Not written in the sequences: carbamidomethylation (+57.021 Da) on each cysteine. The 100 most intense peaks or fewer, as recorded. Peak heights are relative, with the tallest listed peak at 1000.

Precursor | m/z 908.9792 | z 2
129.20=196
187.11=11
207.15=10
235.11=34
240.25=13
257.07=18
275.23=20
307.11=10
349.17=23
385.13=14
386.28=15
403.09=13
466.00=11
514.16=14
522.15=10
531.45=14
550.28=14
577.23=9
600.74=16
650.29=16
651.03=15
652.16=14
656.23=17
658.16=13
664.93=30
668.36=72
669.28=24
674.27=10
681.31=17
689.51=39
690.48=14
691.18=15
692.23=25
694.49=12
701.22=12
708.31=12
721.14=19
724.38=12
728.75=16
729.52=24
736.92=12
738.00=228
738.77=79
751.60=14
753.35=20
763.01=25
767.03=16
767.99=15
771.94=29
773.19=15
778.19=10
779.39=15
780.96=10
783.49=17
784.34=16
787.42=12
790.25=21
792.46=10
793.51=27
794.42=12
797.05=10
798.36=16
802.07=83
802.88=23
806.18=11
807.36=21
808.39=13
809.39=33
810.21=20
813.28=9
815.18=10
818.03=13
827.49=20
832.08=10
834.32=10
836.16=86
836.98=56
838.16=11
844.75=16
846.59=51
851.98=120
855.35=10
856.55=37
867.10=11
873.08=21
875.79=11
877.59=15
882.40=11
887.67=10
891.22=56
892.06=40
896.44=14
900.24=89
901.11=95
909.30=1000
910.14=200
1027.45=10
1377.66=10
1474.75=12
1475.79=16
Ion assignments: 275.23 is y2, 403.09 is y3, 531.45 is y4, 668.36 is y5, 783.49 is y6, 896.44 is y7, 1027.45 is y8, 1377.66 is y11, 689.51 is y11^2+, 1474.75 is y12, 738.00 is y12^2+, 802.07 is y13^2+, 577.23 is b5, 790.25 is b7, 771.94 is b13^2+, 836.16 is b14^2+, 129.20 is y1-H2O, 386.28 is y3-NH3, 650.29 is y5-H2O, 674.27 is b6-NH3, 187.11 is a2, 900.24 is p-H2O^2+, 669.28 is y5 M+1
Interpretation: DVKPHNVMIDHQQKK
Probability: 99%
Modified residues: none | Chemical formula: C78H129N25O23S | Matched intensity: 27% | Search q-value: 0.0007 | Protein: Casein kinase II subunit alpha' (Csnk2a2, O54833) | Protein positions: 157-171 | Protein's organism: Mus musculus | Precursor neutral mass: 1815.944 Da

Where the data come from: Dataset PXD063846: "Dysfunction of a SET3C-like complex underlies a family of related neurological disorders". The sample was obtained from Mus musculus. The digest was prepared with trypsin. Fragment ions were generated by HCD. Fragment tolerance: 0.5 m/z.